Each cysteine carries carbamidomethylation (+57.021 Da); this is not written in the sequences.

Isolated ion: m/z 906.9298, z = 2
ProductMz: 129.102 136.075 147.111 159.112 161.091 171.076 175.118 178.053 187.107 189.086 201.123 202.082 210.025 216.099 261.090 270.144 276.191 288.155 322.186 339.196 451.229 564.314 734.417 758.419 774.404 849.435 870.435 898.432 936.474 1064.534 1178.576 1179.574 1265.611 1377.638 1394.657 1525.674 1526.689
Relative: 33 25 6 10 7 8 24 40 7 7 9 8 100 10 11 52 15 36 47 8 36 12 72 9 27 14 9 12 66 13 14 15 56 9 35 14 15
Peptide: TSVMESNQSN[+0.9840]GIIEFR [confident, 99%]
Mods: deamidation on N10 | Mass error: +5.0 ppm | Bond coverage: 12 of 15 | Neutral mass: 1811.845 Da
Explained peaks: 159.112 is internal SV-CO; 161.091 is a2; 171.076 is b2-H2O; 175.118 is y1; 187.107 is internal SV; 189.086 is b2; 202.082 is internal SN; 216.099 is internal QS; 261.090 is internal ME; 270.144 is b3-H2O; 288.155 is b3; 322.186 is y2; 451.229 is y3; 564.314 is y4; 734.417 is y6; 936.474 is y8; 1064.534 is y9; 1178.576 is y10; 1179.574 is y10 M+1; 1265.611 is y11; 1394.657 is y12

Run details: Species of origin: Drosophila melanogaster. Conditions of this sample: material: whole larvae lysate; extract: anti-Myc immunoprecipitation. The sample was digested using trypsin. The mass spectrometer was Q Exactive.